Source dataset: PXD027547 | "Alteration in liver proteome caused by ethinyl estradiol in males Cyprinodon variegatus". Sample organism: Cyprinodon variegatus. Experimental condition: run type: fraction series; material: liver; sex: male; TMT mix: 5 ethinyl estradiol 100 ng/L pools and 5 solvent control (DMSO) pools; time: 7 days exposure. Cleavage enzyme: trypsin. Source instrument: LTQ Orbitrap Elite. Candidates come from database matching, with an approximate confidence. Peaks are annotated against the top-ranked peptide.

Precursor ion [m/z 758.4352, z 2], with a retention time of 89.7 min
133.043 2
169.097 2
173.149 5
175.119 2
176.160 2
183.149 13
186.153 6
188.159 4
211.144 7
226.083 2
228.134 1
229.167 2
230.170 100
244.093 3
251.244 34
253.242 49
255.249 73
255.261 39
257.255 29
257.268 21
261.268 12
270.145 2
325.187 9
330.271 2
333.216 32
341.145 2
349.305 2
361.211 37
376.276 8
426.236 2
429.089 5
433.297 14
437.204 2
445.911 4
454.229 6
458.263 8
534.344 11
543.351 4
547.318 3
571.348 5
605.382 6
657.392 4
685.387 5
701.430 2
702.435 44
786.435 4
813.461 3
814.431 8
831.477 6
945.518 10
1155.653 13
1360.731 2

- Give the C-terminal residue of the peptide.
  K (lysine).

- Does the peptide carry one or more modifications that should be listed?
  Yes, specifically a TMT 6/10/11-plex tag on the N-terminus and a TMT 6/10/11-plex tag on K10.

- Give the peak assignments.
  {"230.170": "intact tag", "270.145": "int. PAT", "325.187": "int. PIN", "333.216": "a1", "341.145": "int. NEP", "361.211": "b1", "376.276": "y1", "433.297": "y2", "454.229": "int. PINE", "458.263": "b2", "534.344": "y3", "543.351": "a3", "571.348": "b3", "605.382": "y4", "657.392": "a4", "685.387": "b4", "702.435": "y5", "786.435": "a5", "813.461": "y6-H2O", "814.431": "b5", "831.477": "y6", "945.518": "y7", "1155.653": "y9"}

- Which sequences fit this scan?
  * [TMT6plex]-MPINEPATGK[TMT6plex] (0.99)